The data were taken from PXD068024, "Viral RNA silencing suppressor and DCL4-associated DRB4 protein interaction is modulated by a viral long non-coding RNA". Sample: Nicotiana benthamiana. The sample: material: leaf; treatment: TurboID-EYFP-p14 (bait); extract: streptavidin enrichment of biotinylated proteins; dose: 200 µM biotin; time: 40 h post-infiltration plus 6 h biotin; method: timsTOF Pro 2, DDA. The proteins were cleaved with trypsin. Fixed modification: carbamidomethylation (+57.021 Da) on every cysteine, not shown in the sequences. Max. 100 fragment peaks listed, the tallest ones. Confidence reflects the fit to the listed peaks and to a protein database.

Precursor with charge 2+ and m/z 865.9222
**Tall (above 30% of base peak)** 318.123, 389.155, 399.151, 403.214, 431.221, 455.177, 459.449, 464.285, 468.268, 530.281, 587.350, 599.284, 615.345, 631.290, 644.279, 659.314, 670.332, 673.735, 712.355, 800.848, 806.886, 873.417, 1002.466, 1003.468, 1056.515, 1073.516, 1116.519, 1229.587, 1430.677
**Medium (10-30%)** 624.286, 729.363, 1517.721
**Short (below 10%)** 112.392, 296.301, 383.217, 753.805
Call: LTSEALNEDVEFHAR
Match confidence: confident, 99%
PTMs: none
Error: +1.6 ppm
Matched intensity: 34%
Backbone bonds with an ion: 8 of 14
Measured neutral mass: 1729.830 Da
Order not fixed by the main ion series: L1-E4, D9-V10, H13-R15
Assigned peaks: 383.217: y3, 431.221: b4, 530.281: y4, 615.345: b6, 659.314: y5, 712.355: b7-NH3, 873.417: y7, 1002.466: y8, 1003.468: y8 isotope, 1116.519: y9, 1229.587: y10